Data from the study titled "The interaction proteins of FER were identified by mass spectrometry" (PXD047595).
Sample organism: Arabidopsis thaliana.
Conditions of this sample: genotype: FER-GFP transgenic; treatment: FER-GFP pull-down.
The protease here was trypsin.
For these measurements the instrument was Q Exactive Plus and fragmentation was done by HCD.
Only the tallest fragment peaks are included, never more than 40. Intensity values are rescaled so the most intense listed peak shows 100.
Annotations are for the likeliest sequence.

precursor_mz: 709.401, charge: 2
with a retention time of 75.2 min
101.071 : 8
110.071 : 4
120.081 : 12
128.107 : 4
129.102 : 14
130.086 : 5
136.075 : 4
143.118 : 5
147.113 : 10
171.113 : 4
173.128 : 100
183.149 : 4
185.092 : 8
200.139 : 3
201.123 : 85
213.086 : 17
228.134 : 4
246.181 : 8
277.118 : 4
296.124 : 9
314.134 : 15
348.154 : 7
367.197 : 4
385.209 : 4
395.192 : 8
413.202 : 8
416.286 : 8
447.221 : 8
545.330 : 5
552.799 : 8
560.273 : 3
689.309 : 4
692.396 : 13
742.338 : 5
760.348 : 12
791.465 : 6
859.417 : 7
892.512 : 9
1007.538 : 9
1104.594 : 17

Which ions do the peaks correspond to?
147.113 is y1; 246.181 is y2; 416.286 is y4; 545.330 is y5; 692.396 is y6; 791.465 is y7; 892.512 is y8; 1007.538 is y9; 1104.594 is y10; 552.799 is y10^2+; 201.123 is b2; 129.102 is y1-H2O; 130.086 is y1-NH3; 173.128 is a2; 143.118 is int. AV-CO; 171.113 is int. AV; 185.092 is int. PD-CO; 213.086 is int. PD; 277.118 is int. FE; 296.124 is int. PDT-H2O; 314.134 is int. PDT; 348.154 is int. FEA; 413.202 is int. PDTV; 447.221 is int. VFEA; 560.273 is int. PDTVF; 689.309 is int. PDTVFE; 120.081 is imm. F

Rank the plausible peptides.
  TVLPDTVFEAVVK (0.99)

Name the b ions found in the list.
b2.

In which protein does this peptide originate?
Cytochrome f (petA, P56771), residues 73 to 85.

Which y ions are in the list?
y1, y2, y4, y5, y6, y7, y8, y9 and y10.

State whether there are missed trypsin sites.
Zero.